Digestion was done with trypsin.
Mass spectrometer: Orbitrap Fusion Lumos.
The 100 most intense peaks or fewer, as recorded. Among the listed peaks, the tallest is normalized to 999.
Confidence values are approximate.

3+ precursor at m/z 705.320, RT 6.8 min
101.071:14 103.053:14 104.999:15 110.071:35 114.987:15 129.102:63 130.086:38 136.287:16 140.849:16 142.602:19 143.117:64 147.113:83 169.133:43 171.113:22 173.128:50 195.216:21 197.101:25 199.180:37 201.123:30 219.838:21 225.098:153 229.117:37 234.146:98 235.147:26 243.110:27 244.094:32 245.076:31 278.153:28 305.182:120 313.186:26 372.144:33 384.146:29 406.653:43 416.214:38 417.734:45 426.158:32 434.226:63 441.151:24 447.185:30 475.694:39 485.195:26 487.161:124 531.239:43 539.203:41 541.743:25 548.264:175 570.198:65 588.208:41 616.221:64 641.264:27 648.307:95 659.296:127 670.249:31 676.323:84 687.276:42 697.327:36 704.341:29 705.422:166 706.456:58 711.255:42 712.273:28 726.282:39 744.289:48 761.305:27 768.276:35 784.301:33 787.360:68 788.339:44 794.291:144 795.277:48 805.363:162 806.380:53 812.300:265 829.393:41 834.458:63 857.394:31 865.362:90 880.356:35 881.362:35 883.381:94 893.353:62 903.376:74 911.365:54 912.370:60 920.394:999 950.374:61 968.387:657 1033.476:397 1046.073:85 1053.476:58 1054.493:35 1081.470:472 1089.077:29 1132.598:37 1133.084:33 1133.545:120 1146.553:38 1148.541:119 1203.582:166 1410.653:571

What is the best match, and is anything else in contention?
1) SHPGC(+57.02)GDTVGLIDEQNEASK, almost certain, 99%

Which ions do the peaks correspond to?
y(8) (920.39); b(10) (968.39); b(11) (1081.47); y(9) (1033.48); b(8) (812.30); y(5) (548.26); y(11) (1203.58); y(7) (805.36); b(2) (225.10); b(8)-H2O (794.29); y(6)-NH3 (659.30); internal-PGC(+57.02)GD (487.16); y(3) (305.18); y(2) (234.15); y(6) (676.32); y(1) (147.11); y(8)-NH3 (903.38); y(7)-H2O (787.36); internal-GL-CO (143.12); y(4) (434.23); y(1)-H2O (129.10); b(9)-H2O (893.35); b(10)-H2O (950.37); b(9) isotope (912.37); a(11) (1053.48); b(9) (911.37); internal-TV-CO (173.13); y(7)-NH3 (788.34); y(5)-NH3 (531.24); b(8)(2+) (406.65); b(7) (711.26); internal-PGC(+57.02)GDT (588.21); b(5) (539.20); b(10)-H2O(2+) (475.69); y(10) (1146.55); y(4)-H2O (416.21); y(1)-NH3 (130.09); internal-ID (229.12); imm H (110.07); a(8) (784.30); internal-NE (244.09); internal-DE (245.08); internal-TV (201.12); b(9)-H2O(2+) (447.19); internal-QN (243.11); y(2) isotope (235.15); a(2) (197.10); internal-GL (171.11); imm Q (101.07)

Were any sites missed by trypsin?
No.

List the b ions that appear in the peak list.
b2, b5, b7, b8, b9, b10 and b11.

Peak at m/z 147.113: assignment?
The signal at m/z 147.113 corresponds to y(1), namely the last residue (K), charge 1+.

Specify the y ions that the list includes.
y1, y2, y3, y4, y5, y6, y7, y8, y9, y10 and y11.